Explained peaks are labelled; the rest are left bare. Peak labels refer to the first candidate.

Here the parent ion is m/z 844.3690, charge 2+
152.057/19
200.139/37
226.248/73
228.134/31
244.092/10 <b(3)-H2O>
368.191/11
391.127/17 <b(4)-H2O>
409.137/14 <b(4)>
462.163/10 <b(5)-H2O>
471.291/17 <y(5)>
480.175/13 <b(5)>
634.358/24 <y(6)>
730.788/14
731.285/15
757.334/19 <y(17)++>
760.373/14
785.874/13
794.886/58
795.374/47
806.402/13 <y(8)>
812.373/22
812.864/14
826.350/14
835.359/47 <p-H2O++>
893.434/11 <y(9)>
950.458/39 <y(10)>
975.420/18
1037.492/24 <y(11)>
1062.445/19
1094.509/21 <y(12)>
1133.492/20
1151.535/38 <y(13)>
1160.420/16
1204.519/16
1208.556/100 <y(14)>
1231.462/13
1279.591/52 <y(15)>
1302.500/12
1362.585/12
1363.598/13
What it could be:
1. SSSM[Oxidation]AGGGSGSGDYGGPIK [99%]
Formula: C67H106N20O29S
Mass error: +4.7 ppm
Backbone bonds with an ion: 11 of 18
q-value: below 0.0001
Precursor neutral mass: 1686.723 Da
Order not shown by the fragments: S3-M4, G12-D13, G15-K19

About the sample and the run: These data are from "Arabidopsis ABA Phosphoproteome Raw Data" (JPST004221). The origin of the sample is Arabidopsis thaliana. Conditions of this sample: strain: Col-0; genotype: wild type; material: root; treatment: abscisic acid (ABA); dose: 50 µM; time: 0 min; extract: phosphopeptide enrichment (HAMMOC). Enzymatic digestion was performed using trypsin. Instrument: Q Exactive (fragmentation by HCD).